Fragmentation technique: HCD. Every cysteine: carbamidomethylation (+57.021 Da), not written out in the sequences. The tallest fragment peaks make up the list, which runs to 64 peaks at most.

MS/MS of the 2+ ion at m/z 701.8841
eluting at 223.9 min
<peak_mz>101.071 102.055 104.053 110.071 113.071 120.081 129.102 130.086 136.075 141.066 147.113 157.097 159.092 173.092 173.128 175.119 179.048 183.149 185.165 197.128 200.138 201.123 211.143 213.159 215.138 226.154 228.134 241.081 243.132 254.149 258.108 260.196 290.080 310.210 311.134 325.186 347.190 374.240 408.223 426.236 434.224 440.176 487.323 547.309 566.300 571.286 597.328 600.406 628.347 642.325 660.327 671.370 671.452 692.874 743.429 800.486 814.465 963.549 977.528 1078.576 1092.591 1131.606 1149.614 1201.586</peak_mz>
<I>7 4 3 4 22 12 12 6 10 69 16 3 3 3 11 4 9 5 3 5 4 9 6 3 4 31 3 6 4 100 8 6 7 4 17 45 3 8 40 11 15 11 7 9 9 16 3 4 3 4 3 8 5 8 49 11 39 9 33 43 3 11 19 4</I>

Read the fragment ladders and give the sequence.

The precursor sits at m/z 701.8841 with charge 2+, so the neutral mass is 1401.754 Da.

y ladder, starting at 19.018 for water plus a proton, read from the C-terminus:
y1 147.113: +128.095 = K
y3 347.190: +200.077 = a gap that may be A + E (this step gives no order)
y4 434.224: +87.034 = S
y5 547.309: +113.085 = L/I
y7 743.429: +196.120 = a gap that may be P + V (this step gives no order)
y8 814.465: +71.036 = A
y9 977.528: +163.063 = Y
y10 1078.576: +101.048 = T
y11 1149.614: +71.038 = A
How far from the last y ion to MH+? 253.15 = a gap that may be P + R (this step gives no order)

Starting from a proton (1.007), the b series reads from the N-terminus:
b1 141.066: +140.059 = P with the terminal +43.01
b2 254.149: +113.083 = L/I
b3 325.186: +71.037 = A
b4 426.236: +101.050 = T
b6 660.327: +234.091 = a gap that may be A + Y, or F + S (this step gives no order)

Result: (+43.01)-PLATYA<196.120>LS<200.077>K, incomplete where a mass is shown. Any L could be I.

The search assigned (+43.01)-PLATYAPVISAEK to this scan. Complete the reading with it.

The gap of 196.120 is PV, calculated 196.121.
The gap of 200.077 is AE, calculated 200.080.
Its calculated mass is 1401.750 Da, and the precursor gives 1401.754.

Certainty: firm, 99%
Peak labels: 254.149 b(2), 141.066 b(1), 743.429 y(7), 325.186 b(3), 1078.576 y(10), 408.223 b(4)-H2O, 814.465 y(8), 977.528 y(9), 226.154 a(2), 113.071 a(1), 1149.614 y(11), 571.286 b(5)-H2O, 147.113 y(1), 434.224 y(4), 129.102 y(1)-H2O, 1131.606 y(11)-H2O, 426.236 b(4), 173.128 int(IS-CO), 136.075 imm(Y), 547.309 y(5), 566.300 y(11)-H2O++, 201.123 int(IS), 692.874 precursor-H2O++, 130.086 y(1)-NH3, 197.128 int(PV), 642.325 b(6)-H2O, 102.055 imm(E), 310.210 int(PVI), 347.190 y(3), 660.327 b(6), 213.159 int(VI), 173.092 int(AT), 185.165 int(VI-CO)